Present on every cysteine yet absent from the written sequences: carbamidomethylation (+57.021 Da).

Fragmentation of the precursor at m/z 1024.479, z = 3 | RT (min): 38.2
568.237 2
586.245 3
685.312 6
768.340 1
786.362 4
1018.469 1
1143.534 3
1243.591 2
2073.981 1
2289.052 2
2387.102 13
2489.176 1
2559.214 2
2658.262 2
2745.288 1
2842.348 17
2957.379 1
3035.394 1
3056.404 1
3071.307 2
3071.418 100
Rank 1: NDPSTAVTPDGSFDNGIITHEYGHGISNR - 0.90
Mods: none | Monoisotopic mass: 3070.4017 Da | Cleavages seen: 8 of 28 | Measured neutral mass: 3070.415 Da | Stretches of unproven order: T5-A6, P9-D10, G11-R29
Assigned peaks: 568.24 b6-H2O; 586.25 b6; 685.31 b7; 786.36 b8; 1018.47 prec-H2O(3+); 1143.53 y21(2+); 1243.59 y23(2+); 2073.98 y19; 2387.10 y22; 2658.26 y25; 2745.29 y26; 2842.35 y27; 2957.38 y28; 3071.42 prec

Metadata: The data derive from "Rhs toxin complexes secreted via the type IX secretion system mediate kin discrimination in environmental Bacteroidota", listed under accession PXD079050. The sample material stems from Chryseobacterium nematophagum. Conditions of this sample: material: culture supernatant (secreted proteins); genotype: wild type; time: overnight culture; extract: TCA precipitation. The protease used was trypsin. Recorded on timsTOF HT.